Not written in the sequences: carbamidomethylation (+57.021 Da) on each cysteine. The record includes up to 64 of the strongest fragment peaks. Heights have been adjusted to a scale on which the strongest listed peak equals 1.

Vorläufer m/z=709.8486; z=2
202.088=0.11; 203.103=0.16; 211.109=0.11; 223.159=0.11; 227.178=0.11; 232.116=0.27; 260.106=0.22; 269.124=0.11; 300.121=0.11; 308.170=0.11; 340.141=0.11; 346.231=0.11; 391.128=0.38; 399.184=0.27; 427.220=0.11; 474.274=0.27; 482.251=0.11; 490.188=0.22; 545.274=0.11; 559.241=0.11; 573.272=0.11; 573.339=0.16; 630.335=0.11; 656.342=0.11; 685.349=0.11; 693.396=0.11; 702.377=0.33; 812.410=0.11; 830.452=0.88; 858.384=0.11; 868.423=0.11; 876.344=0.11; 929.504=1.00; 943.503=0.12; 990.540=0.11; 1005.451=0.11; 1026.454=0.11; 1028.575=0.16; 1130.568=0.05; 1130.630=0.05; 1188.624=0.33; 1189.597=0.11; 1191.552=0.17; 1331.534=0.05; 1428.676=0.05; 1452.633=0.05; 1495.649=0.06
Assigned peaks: y_4 474.274, y_5 +V 573.339, y_6 +E 702.377, y_7 +Q 830.452, y_8 +V 929.504, y_9 +V 1028.575, y_10 +C 1188.624, b_3 +TEC 391.128, b_4 +V 490.188, y_6-NH3 685.349, y_7-H2O 812.410, a_2 203.103, internal CV 260.106
Best match: TECVVQEVEVAR
Chance of being right: 99%
Modifications: only the fixed ones; Formula: C58H99N17O22S; Share of listed intensity explained: 53%; Bonds covered: 7 of 11; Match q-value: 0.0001; Order taken from the database: T1-E2, E9-R12

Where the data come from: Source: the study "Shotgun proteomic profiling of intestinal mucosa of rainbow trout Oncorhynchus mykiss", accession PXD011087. This sample is of Oncorhynchus mykiss origin. Sample conditions: material: posterior intestinal mucosa; treatment: mock exposure (sterile tryptic soya broth); time: 3 days post exposure; extract: FASP tryptic digest. Digestion enzyme: trypsin. Spectra were acquired on TripleTOF 5600.